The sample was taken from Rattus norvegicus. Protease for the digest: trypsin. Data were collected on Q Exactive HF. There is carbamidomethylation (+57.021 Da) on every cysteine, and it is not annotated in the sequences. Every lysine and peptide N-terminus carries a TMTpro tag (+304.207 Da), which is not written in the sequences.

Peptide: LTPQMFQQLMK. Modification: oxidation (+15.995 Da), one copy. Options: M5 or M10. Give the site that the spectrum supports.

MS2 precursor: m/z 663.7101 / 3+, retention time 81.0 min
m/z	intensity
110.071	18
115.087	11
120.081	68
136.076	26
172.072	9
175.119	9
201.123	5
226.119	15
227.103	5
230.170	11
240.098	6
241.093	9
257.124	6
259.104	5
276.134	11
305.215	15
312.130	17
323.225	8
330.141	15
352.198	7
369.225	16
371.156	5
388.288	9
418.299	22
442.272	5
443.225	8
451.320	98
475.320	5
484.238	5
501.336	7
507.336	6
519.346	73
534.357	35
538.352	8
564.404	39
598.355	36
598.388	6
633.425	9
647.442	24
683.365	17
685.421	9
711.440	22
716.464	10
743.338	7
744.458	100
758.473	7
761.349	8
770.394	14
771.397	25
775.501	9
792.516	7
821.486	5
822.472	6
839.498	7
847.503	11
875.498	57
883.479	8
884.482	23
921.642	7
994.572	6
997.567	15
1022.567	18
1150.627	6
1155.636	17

Fits M10, not M5: y2 at 598.355, y3 at 711.440 and b5 at 875.498. The peptide is LTPQMFQQLM(ox)K, with the modification on M10.

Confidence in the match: firm
Peak assignments: y1 = 451.320 | y2 = 598.355 | y3 = 711.440 | y4 = 839.498 | b1 = 418.299 | b2 = 519.346 | b4 = 744.458 | b5 = 875.498 | b6 = 1022.567 | b7 = 1150.627 | y2-CH4SO = 534.357 | y3-CH4SO = 647.442 | y4-CH4SO = 775.501 | y4-H2O = 821.486 | y4-NH3 = 822.472 | b2-H2O = 501.336 | b3-H2O = 598.388 | a4 = 716.464 | a5 = 847.503 | a6 = 994.572 | internal-PQ = 226.119 | internal-QQ = 257.124 | internal-FQ = 276.134 | F immonium = 120.081 | whole tag = 305.215